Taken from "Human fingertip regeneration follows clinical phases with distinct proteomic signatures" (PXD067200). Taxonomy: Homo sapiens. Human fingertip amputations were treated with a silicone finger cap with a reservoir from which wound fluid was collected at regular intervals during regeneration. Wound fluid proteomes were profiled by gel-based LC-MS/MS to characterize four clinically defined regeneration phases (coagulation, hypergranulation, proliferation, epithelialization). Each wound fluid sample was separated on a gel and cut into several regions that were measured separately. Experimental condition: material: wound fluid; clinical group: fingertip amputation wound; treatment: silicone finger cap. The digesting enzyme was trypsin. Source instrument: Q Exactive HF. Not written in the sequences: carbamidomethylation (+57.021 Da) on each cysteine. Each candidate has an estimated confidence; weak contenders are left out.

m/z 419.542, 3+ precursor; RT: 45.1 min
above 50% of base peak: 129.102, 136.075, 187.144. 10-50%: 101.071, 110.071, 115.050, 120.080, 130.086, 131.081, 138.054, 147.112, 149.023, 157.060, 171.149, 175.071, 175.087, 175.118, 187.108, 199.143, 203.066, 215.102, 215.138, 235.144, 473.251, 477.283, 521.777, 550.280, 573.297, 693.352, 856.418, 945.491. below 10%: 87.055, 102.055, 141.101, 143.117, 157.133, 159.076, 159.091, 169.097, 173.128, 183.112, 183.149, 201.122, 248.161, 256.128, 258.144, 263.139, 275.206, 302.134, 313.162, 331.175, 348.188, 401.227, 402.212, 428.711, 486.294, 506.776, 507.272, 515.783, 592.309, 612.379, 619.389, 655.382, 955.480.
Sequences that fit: {"SDVVYTDW(+15.99)KK": "very likely"}
Modifications: oxidation on W8
Explained intensity: 32%
Bonds covered: 8 of 9
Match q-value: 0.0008
Organism: Homo sapiens
Order not shown by the fragments: S1-D2
Peak labels: 147.112 [y1], 275.206 [y2], 477.283 [y3], 592.309 [y4], 693.352 [y5], 856.418 [y6], 428.711 [y6^2+], 955.480 [y7], 203.066 [b2], 302.134 [b3], 129.102 [y1-H2O], 130.086 [y1-NH3], 175.071 [a2], 136.075 [Imm-Y], 159.091 [Imm-W]